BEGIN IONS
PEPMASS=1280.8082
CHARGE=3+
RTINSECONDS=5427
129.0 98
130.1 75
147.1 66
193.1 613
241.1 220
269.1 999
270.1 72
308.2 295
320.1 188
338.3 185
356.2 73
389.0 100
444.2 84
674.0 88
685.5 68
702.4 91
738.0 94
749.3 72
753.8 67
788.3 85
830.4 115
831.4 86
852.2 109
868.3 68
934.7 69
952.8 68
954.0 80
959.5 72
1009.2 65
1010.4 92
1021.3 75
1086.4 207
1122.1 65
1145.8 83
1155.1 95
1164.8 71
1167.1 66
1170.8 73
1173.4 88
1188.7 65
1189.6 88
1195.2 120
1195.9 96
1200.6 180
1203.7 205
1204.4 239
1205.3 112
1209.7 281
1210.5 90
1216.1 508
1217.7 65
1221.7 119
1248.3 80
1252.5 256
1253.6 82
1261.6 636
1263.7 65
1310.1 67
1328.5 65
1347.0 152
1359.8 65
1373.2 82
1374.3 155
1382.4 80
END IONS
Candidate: HMS[Phospho]GDEDES[Phospho]GDDREEEEEEEEEEEGRLDLEK
How sure: probable, 90%
Elemental formula: C143H220N40O78P2S; Backbone bonds with an ion: 9 of 30; Protein: rRNA-processing protein EBP2 (EBP2, P36049); Location: 102-132; Taxon: Saccharomyces cerevisiae; Neutral mass: 3839.403 Da; Order taken from the database: H1-M2, S3-D7, E8-S9, G10-D12, R13-E20, G25-E30
Fragment matches:
ion	m/z
b2+	269.1
a2+	241.1
y19++	1203.7
b6-H3PO4++	320.1
y10-NH3+	1200.6
y22++	1347.0
y7+	830.4
b7+	852.2
y1-H2O+	129.0
y11++	674.0
y8+	959.5
y1+	147.1
b21-H3PO4++	1263.7
y10+	1217.7

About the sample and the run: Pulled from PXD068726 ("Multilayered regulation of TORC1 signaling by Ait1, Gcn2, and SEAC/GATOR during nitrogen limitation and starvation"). The origin of the sample is Saccharomyces cerevisiae. Peptides were generated by digestion with trypsin. Instrument for these spectra: Orbitrap Fusion Lumos. The fragment scans are low resolution (about ±0.5 m/z).